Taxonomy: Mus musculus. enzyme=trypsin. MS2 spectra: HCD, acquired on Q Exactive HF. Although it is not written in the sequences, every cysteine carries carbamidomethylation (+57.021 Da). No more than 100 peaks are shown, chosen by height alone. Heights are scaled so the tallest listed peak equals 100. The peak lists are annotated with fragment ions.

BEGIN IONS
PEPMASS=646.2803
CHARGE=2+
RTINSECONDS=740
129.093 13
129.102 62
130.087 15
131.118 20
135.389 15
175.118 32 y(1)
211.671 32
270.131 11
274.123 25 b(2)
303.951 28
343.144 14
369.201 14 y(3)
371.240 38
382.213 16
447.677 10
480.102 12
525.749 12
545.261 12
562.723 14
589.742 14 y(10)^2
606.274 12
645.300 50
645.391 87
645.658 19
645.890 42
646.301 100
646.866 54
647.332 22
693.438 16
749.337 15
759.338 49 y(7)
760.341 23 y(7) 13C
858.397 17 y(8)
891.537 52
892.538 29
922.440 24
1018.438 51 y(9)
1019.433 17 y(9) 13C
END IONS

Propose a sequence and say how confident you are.
LCCVSSTDHGR [0.99]